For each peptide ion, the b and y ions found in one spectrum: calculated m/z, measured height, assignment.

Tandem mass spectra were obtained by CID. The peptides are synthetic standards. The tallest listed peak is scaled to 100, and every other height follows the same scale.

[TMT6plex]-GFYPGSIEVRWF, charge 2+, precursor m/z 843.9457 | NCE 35
287.192	11	b1
434.260	34	b2
508.267	5	y3
597.323	51	b3
607.335	39	y4
694.376	2	b4
700.854	2	y11^2
736.378	5	y5
751.398	6	b5
849.462	2	y6
936.494	4	y7
951.514	9	b7
993.515	9	y8
1080.556	46	b8
1090.568	100	y9
1179.625	26	b9
1253.631	23	y10
1400.700	8	y11

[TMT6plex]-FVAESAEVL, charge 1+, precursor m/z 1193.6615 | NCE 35
377.239	2	b1
476.307	7	b2
547.344	7	b3
676.387	15	b4
763.419	14	b5
834.456	17	b6
963.498	74	b7
1062.567	100	b8

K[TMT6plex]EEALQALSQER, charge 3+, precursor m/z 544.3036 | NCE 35
175.119	9	y1
304.162	28	y2
344.197	5	b4^2
352.190	1	y6^2
400.739	29	b5^2
416.220	12	y7^2
432.220	26	y3
464.769	32	b6^2
472.762	10	y8^2
487.308	8	b2
500.287	100	b7^2
508.280	7	y9^2
519.252	60	y4
556.829	45	b8^2
572.801	2	y10^2
600.345	52	b9^2
616.350	6	b3
632.336	36	y5
637.323	3	y11^2
664.375	57	b10^2
687.387	13	b4
703.373	30	y6
728.896	45	b11^2
800.472	12	b5
831.432	15	y7
928.530	2	b6

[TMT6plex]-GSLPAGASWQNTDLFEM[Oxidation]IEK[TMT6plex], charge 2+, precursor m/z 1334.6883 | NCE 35
374.224	6	b2
376.276	6	y1
487.308	48	b3
505.318	18	y2
584.361	5	b4
618.402	14	y3
655.398	21	b5
712.419	18	b6
765.438	10	y4
783.456	33	b7
870.488	24	b8
894.480	10	y5
943.464	1	y13^2
978.982	8	y14^2
1041.549	19	y6
1043.012	4	y16^2
1056.568	19	b9
1091.538	48	y17^2
1148.080	1	y18^2
1154.633	43	y7
1184.626	32	b10
1191.596	1	y19^2
1269.660	15	y8
1298.669	17	b11
1370.708	12	y9
1399.717	11	b12
1484.750	19	y10
1514.744	100	b13
1612.809	8	y11
1627.828	19	b14
1774.896	19	b15
1798.888	8	y12
1885.920	17	y13
1903.939	26	b16
1956.957	3	y14

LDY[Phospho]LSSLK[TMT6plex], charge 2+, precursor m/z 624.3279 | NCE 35
376.276	100	y1
472.148	36	b3
489.360	35	y2
510.272	4	y6^2
567.786	5	y7^2
576.392	54	y3
585.232	55	b4
663.424	68	y4
672.264	15	b5
759.296	10	b6
776.508	21	y5
872.380	22	b7
1019.538	7	y6

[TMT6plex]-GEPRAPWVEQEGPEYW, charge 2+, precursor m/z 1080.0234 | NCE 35
368.160	2	y2
416.234	21	b2
513.287	2	b3
561.817	4	b8^2
594.256	3	y4
626.338	8	b9^2
651.277	6	y5
669.388	9	b4
690.367	8	b10^2
740.425	13	b5
754.888	24	b11^2
780.320	4	y6
783.399	11	b12^2
823.884	4	y13^2
831.925	8	b13^2
837.478	3	b6
872.410	3	y14^2
896.447	100	b14^2
908.378	20	y7
936.931	3	y15^2
977.978	67	b15^2
1023.557	14	b7
1037.421	7	y8
1122.626	14	b8
1251.668	23	b9
1322.569	3	y10
1379.727	11	b10
1419.622	5	y11
1490.659	2	y12
1508.770	20	b11
1565.791	9	b12
1646.760	1	y13
1743.812	23	y14
1791.886	2	b14
1872.855	1	y15

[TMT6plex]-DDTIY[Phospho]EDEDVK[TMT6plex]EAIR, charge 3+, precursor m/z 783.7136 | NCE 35
288.203	2	y2
345.197	15	b1
359.240	13	y3
423.274	7	y5^2
460.224	30	b2
472.808	100	y6^2
488.283	6	y4
530.322	24	y7^2
561.272	5	b3
594.843	65	y8^2
652.356	20	y9^2
674.356	9	b4
716.878	9	y10^2
838.393	6	y11^2
845.541	4	y5
894.935	5	y12^2
917.385	4	b5
931.429	9	b11^2
944.609	3	y6
945.458	47	y13^2
995.950	21	b12^2
1002.972	21	y14^2
1031.469	19	b13^2
1046.428	8	b6
1059.636	2	y7
1088.011	41	b14^2
1161.455	27	b7
1188.679	1	y8
1290.498	4	b8
1405.525	11	b9

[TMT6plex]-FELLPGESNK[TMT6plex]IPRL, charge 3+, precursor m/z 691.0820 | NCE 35
377.239	14	b1
385.256	14	y3
428.303	9	y5^2
485.324	5	y6^2
498.340	5	y4
506.281	50	b2
528.840	68	y7^2
593.361	5	y8^2
619.365	59	b3
621.872	5	y9^2
670.398	86	y10^2
726.940	36	y11^2
732.449	100	b4
783.482	50	y12^2
787.453	64	b10^2
829.502	18	b5
843.995	68	b11^2
848.004	41	y13^2
886.524	5	b6
892.522	9	b12^2
1015.566	23	b7
1056.673	9	y7
1185.715	9	y8
1339.790	36	y10

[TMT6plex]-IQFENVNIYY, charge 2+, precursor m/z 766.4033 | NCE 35
345.145	54	y2
458.229	4	y3
471.313	2	b2
572.271	10	y4
618.381	4	b3
747.424	4	b4
861.467	6	b5
960.535	23	b6
1074.578	17	b7
1187.662	100	b8

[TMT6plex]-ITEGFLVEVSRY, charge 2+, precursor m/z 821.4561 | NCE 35
338.182	2	y2
343.254	32	b1
425.214	5	y3
444.302	15	b2
506.777	3	y8^2
524.283	50	y4
573.345	42	b3
599.809	2	y10^2
630.366	16	b4
653.325	16	y5
730.919	77	b11^2
752.394	14	y6
777.434	49	b5
865.478	16	y7
890.518	62	b6
989.587	43	b7
1012.546	11	y8
1069.568	71	y9
1118.630	77	b8
1198.610	24	y10
1217.698	20	b9
1299.658	100	y11
1304.730	7	b10

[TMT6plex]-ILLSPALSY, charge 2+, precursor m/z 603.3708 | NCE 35
182.081	7	y1
269.113	62	y2
343.254	2	b1
382.197	7	y3
456.338	19	b2
550.287	38	y5
569.422	31	b3
637.319	12	y6
656.454	48	b4
824.544	31	b6
937.628	100	b7
1024.660	12	b8

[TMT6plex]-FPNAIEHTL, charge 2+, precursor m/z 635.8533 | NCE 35
233.150	1	y2
370.208	7	y3
377.239	7	b1
447.738	2	y8^2
499.251	4	y4
519.782	62	b7^2
570.306	100	b8^2
588.334	3	b3
612.335	2	y5
659.371	9	b4
772.456	24	b5
894.468	4	y8
901.498	49	b6
1038.557	3	b7